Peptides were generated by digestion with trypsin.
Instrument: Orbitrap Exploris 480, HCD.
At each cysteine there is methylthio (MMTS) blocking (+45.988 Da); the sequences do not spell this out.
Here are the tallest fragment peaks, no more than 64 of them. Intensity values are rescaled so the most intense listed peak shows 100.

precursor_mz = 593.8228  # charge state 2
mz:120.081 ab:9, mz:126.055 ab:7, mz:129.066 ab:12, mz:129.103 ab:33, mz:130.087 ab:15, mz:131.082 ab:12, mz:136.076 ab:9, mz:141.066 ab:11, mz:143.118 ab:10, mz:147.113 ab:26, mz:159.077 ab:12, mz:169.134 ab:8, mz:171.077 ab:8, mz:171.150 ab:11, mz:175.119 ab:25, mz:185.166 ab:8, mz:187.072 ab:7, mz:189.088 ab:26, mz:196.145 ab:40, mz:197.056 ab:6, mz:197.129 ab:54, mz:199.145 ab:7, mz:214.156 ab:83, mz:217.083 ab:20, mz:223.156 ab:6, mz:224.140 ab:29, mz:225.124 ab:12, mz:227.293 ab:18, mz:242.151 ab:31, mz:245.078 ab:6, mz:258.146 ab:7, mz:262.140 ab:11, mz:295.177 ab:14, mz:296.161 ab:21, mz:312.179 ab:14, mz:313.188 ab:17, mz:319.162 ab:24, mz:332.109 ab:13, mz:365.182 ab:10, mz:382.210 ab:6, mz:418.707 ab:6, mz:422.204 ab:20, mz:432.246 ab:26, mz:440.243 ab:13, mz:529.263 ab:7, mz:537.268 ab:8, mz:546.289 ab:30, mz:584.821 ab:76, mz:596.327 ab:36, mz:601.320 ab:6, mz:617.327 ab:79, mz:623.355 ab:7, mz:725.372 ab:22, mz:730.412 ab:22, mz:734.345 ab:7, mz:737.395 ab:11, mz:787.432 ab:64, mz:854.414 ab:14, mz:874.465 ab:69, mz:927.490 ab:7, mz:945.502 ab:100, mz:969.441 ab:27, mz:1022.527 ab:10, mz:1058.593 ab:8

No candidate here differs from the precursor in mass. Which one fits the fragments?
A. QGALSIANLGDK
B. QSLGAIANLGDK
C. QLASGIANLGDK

C.

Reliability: 99%
Fragment annotation:
* 129.103 = y1-H2O
* 130.087 = y1-NH3
* 131.082 = internal-AS-CO
* 141.066 = internal-AS-H2O
* 147.113 = y1
* 159.077 = internal-AS
* 214.156 = a2
* 224.140 = b2-H2O
* 225.124 = b2-NH3
* 242.151 = b2
* 258.146 = internal-SGI
* 262.140 = y2
* 295.177 = b3-H2O
* 296.161 = b3-NH3
* 313.188 = b3
* 319.162 = y3
* 382.210 = b4-H2O
* 432.246 = y4
* 529.263 = y5-NH3
* 546.289 = y5
* 584.821 = parent-H2O(2+)
* 617.327 = y6
* 623.355 = b7-H2O
* 730.412 = y7
* 737.395 = b8-H2O
* 787.432 = y8
* 874.465 = y9
* 927.490 = y10-H2O
* 945.502 = y10
* 1022.527 = b11-H2O
* 1058.593 = y11